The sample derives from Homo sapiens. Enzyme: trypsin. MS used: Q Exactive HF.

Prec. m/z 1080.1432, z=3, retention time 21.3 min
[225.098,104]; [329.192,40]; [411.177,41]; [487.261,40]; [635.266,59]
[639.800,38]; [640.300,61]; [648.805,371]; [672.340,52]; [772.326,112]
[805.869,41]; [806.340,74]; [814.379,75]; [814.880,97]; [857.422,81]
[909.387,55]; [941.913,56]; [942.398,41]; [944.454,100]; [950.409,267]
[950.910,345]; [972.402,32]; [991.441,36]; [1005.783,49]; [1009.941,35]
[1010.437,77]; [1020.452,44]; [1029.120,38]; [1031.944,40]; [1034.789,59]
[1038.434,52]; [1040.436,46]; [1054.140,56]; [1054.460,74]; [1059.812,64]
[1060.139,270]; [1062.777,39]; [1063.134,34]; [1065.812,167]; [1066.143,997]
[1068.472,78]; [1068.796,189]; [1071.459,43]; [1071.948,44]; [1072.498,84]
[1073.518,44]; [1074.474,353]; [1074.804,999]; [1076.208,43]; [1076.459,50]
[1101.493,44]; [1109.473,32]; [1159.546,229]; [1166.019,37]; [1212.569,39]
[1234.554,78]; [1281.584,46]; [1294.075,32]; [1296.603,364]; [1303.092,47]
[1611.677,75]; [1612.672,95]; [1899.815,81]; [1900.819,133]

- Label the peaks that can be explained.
  y3 +GPR 329.192; y5 +SA 487.261; y7 +GQ 672.340; y9 +GQ 857.422; y10 +S 944.454; y12 +SQ 1159.546; y13 +H 1296.603; y13(2+) 648.805; y16(2+) +SSR(cit) 814.379; b2 +HS 225.098; b3 +W 411.177; b5 +SH 635.266; b6 +H 772.326; b7 +H 909.387; b8 +E 1038.434; b9 +A 1109.473; b14 1611.677; b14(2+) 806.340; b18(2+) 1040.436; y13-H2O(2+) 639.800; y16-NH3(2+) 805.869; y25-NH3(2+) 1294.075; a8 1010.437; precursor-NH3(3+) 1074.474; y16(2+)+i 814.880; precursor-NH3(3+)+i 1074.804; b14+i 1612.672

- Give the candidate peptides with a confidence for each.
  HSWSHHHEASTQADSSR(cit)HSQSGQGQSAGPR (90%)

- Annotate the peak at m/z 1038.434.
  m/z 1038.434: b8, the first 8 residues (HSWSHHHE), charge 1+.

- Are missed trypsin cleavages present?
  There are none.